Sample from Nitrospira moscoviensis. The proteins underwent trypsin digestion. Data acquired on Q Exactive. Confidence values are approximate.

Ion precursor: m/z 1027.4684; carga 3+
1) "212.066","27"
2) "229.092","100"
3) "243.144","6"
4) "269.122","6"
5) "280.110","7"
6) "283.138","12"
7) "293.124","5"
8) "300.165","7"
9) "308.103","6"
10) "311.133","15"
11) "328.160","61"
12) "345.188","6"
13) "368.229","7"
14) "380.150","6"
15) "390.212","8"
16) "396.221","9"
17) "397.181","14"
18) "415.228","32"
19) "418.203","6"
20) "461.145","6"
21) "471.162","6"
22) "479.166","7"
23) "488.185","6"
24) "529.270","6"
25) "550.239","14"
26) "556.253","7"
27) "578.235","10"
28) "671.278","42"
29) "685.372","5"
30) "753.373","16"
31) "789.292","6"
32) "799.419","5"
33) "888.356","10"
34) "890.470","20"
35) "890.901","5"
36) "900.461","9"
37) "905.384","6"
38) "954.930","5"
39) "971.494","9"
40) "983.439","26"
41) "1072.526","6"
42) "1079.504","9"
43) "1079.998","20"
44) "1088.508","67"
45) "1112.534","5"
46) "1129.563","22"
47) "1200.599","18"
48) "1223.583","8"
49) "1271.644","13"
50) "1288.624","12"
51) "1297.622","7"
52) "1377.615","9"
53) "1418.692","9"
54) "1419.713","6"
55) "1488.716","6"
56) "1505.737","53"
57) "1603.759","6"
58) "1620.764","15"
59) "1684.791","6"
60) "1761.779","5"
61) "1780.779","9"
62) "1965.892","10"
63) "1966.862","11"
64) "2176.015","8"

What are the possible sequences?
NNVC[+57.0215]FGGGVPIGGAC[+57.0215]N[+0.9840]SFAAGTATNRNPGNK [99%]

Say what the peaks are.
212.07 (b2-NH3); 229.09 (b2); 243.14 (y2-H2O); 269.12 (internal NPG); 280.11 (internal C[+57.0215]F-CO); 300.17 (a3); 308.10 (internal C[+57.0215]F); 311.13 (b3-NH3); 328.16 (b3); 396.22 (internal PIGGA); 415.23 (y4); 471.16 (b4-NH3); 488.19 (b4); 529.27 (y5); 556.25 (internal PIGGAC[+57.0215]); 685.37 (y6); 753.37 (y15++); 789.29 (b8-NH3); 799.42 (y7); 888.36 (b9-NH3); 890.90 (y17++); 900.46 (y8); 905.38 (b9); 954.93 (y19++); 971.49 (y9); 983.44 (y20++); 1079.50 (y22-H2O++); 1080.00 (y22-NH3++); 1088.51 (y22++); 1112.53 (y11-NH3); 1129.56 (y11); 1200.60 (y12); 1223.58 (y26++); 1271.64 (y13); 1418.69 (y14); 1488.72 (y15-NH3); 1505.74 (y15); 1620.76 (y16); 1780.78 (y17); 1965.89 (y20); 2176.02 (y22)

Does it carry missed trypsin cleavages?
The count is 1, after R26.

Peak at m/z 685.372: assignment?
Ion: y6. m/z: 685.372. Corresponds to the last 6 residues (RNPGNK), charge 1+.

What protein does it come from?
Alginate export domain-containing protein (NITMOv2_4425, A0A0K2GIM6), residues 91 to 121.

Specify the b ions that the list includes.
b2, b3, b4 and b9.